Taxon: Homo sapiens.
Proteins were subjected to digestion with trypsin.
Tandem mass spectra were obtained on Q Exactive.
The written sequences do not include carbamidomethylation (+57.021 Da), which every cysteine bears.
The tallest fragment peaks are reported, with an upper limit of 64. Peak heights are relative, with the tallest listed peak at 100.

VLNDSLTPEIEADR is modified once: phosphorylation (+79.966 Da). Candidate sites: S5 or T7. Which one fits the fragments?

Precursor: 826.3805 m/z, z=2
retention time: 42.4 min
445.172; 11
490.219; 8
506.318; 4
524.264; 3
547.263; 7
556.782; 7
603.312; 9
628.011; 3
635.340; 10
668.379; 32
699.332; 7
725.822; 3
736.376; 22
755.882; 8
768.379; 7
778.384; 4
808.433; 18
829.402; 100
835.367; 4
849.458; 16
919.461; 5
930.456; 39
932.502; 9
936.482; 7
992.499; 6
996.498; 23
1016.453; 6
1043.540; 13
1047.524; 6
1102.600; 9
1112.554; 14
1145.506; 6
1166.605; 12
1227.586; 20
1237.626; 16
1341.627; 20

S5 is the modified position, so the peptide reads VLNDS(ph)LTPEIEADR. Evidence: y8 at 930.456 and y9 at 1043.540. Fits S5. Does not fit T7.

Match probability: 0.99
Explained peaks:
556.782,y10-H3PO4++
603.312,y5
829.402,y7
930.456,y8
1043.540,y9
1112.554,y10-H3PO4
1145.506,b10-NH3
1227.586,y11-H3PO4
1341.627,y12-H3PO4